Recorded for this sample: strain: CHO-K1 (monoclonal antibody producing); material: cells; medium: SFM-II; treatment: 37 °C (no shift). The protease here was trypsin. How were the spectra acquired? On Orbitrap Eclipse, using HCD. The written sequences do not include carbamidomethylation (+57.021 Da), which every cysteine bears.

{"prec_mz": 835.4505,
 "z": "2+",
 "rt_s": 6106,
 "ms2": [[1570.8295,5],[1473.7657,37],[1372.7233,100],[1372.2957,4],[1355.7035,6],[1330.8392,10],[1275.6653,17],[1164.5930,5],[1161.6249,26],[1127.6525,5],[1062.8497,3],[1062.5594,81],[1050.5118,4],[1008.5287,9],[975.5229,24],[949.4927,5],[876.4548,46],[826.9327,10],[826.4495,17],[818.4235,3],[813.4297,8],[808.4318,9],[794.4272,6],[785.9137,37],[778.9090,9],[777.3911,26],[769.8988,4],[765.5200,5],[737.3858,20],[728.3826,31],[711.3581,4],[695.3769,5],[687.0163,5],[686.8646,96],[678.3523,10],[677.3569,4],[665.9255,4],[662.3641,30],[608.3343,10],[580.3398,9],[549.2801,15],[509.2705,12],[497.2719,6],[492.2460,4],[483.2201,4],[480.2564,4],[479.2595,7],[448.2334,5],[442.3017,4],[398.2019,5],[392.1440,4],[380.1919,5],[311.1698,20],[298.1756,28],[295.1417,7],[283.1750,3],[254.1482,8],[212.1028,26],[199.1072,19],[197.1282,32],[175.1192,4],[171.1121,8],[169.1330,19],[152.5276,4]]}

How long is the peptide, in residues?
Peptide length = 15 residues.

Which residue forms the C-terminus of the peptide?
That is leucine or isoleucine (L/I).

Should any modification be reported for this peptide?
Negative.

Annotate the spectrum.
m/z 448.2334: y3 +CRL
m/z 549.2801: y4 +T
m/z 662.3641: y5 +L
m/z 777.3911: y6 +D
m/z 876.4548: y7 +V
m/z 975.5229: y8 +V
m/z 1062.5594: y9 +S
m/z 1161.6249: y10 +V
m/z 1275.6653: y11 +N
m/z 1372.7233: y12 +P
m/z 686.8646: y12^2+
m/z 1473.7657: y13 +T
m/z 737.3858: y13^2+
m/z 1570.8295: y14 +P
m/z 785.9137: y14^2+
m/z 197.1282: b2 +VP
m/z 298.1756: b3 +T
m/z 509.2705: b5 +PN
m/z 608.3343: b6 +V
m/z 695.3769: b7 +S
m/z 1008.5287: b10 +VVD
m/z 769.8988: b14^2+
m/z 479.2595: y8-H2O^2+
m/z 1355.7035: y12-NH3
m/z 728.3826: y13-H2O^2+
m/z 492.2460: b5-NH3
m/z 677.3569: b7-H2O
m/z 678.3523: b7-NH3
m/z 169.1330: a2
m/z 580.3398: a6
m/z 826.4495: p-H2O^2+
m/z 826.9327: p-NH3^2+
m/z 171.1121: internal PT-CO
m/z 199.1072: internal PT
m/z 212.1028: internal PN
m/z 311.1698: internal PNV
m/z 398.2019: internal PNVS
m/z 497.2719: internal PNVSV

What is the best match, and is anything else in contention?
VPTPNVSVVDLTCRL (99%)

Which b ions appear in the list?
b2, b3, b5, b6, b7, b10 and b14.